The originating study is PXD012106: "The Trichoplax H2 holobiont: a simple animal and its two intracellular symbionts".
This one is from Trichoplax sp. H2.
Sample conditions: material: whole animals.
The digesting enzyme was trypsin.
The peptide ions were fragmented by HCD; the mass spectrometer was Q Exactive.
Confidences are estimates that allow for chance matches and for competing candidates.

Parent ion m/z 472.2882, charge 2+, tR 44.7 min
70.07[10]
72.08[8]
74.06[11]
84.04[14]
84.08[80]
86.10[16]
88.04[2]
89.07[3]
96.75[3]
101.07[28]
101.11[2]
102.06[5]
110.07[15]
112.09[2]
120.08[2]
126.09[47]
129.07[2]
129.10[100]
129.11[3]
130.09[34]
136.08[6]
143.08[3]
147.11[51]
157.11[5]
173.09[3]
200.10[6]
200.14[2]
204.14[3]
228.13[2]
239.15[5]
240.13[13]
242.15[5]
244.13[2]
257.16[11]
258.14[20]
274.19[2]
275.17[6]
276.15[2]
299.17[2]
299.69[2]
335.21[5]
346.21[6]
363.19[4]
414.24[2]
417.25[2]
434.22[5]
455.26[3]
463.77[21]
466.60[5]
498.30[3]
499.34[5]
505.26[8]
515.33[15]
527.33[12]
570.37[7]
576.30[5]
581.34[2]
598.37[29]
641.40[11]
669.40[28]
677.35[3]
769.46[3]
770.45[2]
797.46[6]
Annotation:
ion	m/z
imm. Q-NH3	84.04
imm. K-NH3	84.08
imm. L/I	86.10
imm. Q	101.07
imm. K	101.11
imm. R-NH3	112.09
y1-H2O	129.10
a1	129.11
y1-NH3	130.09
y1	147.11
int(GLA)	242.15
y2-H2O	257.16
y2-NH3	258.14
y2	275.17
b6²⁺	299.69
b7²⁺	335.21
y3	346.21
b4	414.24
y4	417.25
precursor-NH3²⁺	463.77
a5	499.34
b5	527.33
a6	570.37
b6-NH3	581.34
b6	598.37
a7	641.40
b7	669.40
y8-H2O	769.46
b8	797.46
Best candidate: RLSGLAAQK [0.99]
Modifications: none; Molecular formula: C40H74N14O12; Error: +0.8 ppm; Intensity explained: 71%; Bond coverage: 5 of 8; Protein match: T-complex protein 1 subunit epsilon (TRIADDRAFT_37252, B3RQ14)